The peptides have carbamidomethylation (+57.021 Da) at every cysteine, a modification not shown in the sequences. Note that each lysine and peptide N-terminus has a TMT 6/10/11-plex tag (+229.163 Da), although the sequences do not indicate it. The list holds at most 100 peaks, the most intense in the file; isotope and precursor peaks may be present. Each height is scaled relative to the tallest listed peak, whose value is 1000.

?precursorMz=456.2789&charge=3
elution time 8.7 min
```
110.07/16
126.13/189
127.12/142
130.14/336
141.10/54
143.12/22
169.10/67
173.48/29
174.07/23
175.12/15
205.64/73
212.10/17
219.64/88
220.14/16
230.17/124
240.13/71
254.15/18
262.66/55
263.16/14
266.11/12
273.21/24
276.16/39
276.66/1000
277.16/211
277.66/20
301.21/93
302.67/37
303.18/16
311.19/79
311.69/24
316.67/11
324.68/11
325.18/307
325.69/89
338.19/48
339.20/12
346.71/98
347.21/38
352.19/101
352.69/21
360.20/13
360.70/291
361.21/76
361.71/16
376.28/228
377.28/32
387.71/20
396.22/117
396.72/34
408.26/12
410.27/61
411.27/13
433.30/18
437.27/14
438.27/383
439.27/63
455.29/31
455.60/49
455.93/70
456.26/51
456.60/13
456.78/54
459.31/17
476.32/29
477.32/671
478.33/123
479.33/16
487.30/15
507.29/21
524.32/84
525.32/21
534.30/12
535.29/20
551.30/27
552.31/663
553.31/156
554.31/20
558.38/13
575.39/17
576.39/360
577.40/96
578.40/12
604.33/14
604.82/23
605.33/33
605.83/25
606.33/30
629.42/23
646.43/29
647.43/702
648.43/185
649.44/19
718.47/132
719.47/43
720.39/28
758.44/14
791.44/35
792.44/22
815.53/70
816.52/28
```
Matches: {"AHNPAAVTK": "confident"}
Modifications: only the fixed ones | Elemental formula: C55[13C]8H105N15[15N]2O16 | Monoisotopic mass: 1365.8134 Da | Error: +1.1 ppm | Bonds covered: 8 of 8 | Protein: Peptidyl-prolyl cis-trans isomerase (CHLRE_12g495951v5, A8JDL5) | Organism: Chlamydomonas reinhardtii | Precursor neutral mass: 1365.815 Da | Cleavage: one end was not made by the enzyme | Residues whose order the peaks leave open: none
Peak annotations:
110.07: immonium H
126.13: reporter ion
127.12: reporter ion
130.14: reporter ion
141.10: int PA-28
169.10: int PA
212.10: int NP
219.64: b2^2+
220.14: b2^2+ 13C
230.17: intact tag
240.13: int PAA
273.21: a1
276.66: b3^2+
277.16: b3^2+ 13C
277.66: b3^2+ 13C2
301.21: b1
316.67: b4-17^2+
325.18: b4^2+
325.69: b4^2+ 13C
339.20: int PAAV
352.19: b5-17^2+
352.69: b5-17^2+ 13C
360.70: b5^2+
361.21: b5^2+ 13C
361.71: b5^2+ 13C2
376.28: y1
377.28: y1 13C
387.71: b6-17^2+
396.22: b6^2+
396.72: b6^2+ 13C
408.26: y6^2+
410.27: a2
411.27: a2 13C
438.27: b2
439.27: b2 13C
459.31: y2-18
477.32: y2
478.33: y2 13C
479.33: y2 13C2
524.32: a3
525.32: a3 13C
534.30: b3-18
535.29: b3-17
552.31: b3
553.31: b3 13C
554.31: b3 13C2
558.38: y3-18
576.39: y3
577.40: y3 13C
578.40: y3 13C2
629.42: y4-18
647.43: y4
648.43: y4 13C
649.44: y4 13C2
718.47: y5
719.47: y5 13C
791.44: b6
792.44: b6 13C
815.53: y6
816.52: y6 13C

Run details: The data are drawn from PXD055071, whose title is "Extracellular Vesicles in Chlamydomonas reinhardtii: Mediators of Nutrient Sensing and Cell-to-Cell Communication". Organism of origin: Chlamydomonas reinhardtii. The sample: material: extracellular vesicles from culture medium. Proteins were digested with trypsin. Peptides were fragmented with HCD and the spectra were recorded on Orbitrap Fusion.